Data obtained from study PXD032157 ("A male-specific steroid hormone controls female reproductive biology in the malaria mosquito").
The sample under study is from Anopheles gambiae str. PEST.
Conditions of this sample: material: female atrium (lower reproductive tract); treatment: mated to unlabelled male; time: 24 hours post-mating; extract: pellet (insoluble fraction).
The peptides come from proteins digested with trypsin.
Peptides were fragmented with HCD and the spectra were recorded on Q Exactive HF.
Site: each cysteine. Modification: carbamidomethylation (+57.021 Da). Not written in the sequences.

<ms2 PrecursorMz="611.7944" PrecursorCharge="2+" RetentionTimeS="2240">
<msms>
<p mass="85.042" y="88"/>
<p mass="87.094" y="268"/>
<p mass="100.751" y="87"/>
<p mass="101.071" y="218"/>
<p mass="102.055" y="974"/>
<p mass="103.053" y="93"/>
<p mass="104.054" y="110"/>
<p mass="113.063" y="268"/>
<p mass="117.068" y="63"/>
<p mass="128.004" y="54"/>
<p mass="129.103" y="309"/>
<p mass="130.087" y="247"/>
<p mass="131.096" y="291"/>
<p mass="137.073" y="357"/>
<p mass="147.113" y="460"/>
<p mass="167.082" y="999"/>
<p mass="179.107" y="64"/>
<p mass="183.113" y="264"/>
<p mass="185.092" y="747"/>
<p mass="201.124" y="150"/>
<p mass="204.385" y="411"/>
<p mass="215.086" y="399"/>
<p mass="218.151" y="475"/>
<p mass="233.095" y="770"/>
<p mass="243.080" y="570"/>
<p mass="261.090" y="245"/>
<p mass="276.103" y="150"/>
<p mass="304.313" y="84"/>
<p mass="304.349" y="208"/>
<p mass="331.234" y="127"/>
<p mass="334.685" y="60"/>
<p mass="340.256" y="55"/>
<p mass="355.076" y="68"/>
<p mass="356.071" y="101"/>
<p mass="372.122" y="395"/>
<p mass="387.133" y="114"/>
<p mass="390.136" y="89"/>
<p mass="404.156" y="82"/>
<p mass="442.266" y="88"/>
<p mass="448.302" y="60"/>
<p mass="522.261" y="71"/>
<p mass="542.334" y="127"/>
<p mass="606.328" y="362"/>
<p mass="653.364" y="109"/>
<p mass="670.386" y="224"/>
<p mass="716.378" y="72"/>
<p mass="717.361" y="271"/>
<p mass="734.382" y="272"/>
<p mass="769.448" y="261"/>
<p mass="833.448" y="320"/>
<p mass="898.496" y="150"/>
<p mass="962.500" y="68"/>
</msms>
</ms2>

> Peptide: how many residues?
It contains 10 residues.

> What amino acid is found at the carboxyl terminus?
The residue is lysine (K).

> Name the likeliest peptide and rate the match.
EMEVQM(+15.99)QLAK
Est. probability: 0.99
Runners-up: none found

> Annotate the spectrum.
102.055 (a1), 233.095 (a2), 243.080 (b2-H2O), 218.151 (y2), 147.113 (y1), 372.122 (b3-H2O), 606.328 (y5), 833.448 (y7), 129.103 (y1-H2O), 734.382 (y6), 717.361 (y6-NH3), 130.087 (y1-NH3), 261.090 (b2), 670.386 (y6-CH4SO), 101.071 (imm Q), 276.103 (int(QM(+15.99))), 201.124 (y2-NH3), 898.496 (y8-CH4SO), 331.234 (y3), 104.054 (imm M), 390.136 (b3), 442.266 (y4-NH3), 962.500 (y8)

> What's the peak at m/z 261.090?
m/z 261.090 corresponds to b2, i.e. the first 2 residues (EM), charge 1+.

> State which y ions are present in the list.
y1, y2, y3, y5, y6, y7 and y8.

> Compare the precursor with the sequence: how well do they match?
Referenced to the computed m/z of 611.7939, the error is +0.7 ppm.